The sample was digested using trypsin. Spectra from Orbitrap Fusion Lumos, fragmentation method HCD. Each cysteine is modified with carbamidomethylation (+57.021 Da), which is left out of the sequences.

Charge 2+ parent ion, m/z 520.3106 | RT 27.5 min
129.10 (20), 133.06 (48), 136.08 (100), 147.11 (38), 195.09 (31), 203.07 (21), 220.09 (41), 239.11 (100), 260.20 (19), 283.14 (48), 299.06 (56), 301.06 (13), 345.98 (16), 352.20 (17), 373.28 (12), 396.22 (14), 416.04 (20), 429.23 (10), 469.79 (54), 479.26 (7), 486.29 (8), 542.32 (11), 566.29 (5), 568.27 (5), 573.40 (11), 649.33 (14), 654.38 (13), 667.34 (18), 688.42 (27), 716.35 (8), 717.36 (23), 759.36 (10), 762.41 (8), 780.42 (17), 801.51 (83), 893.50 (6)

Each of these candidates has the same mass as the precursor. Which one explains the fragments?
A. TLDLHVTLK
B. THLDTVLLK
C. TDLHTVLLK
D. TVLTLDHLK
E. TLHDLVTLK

Chosen: B (THLDTVLLK).

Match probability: 99%
Peak labels: 129.10: y1-H2O | 147.11: y1 | 239.11: b2 | 260.20: y2 | 352.20: b3 | 373.28: y3 | 429.23: internal-LDTV | 469.79: y8(2+) | 568.27: b5 | 573.40: y5 | 649.33: b6-H2O | 667.34: b6 | 688.42: y6 | 762.41: b7-H2O | 780.42: b7 | 801.51: y7 | 893.50: b8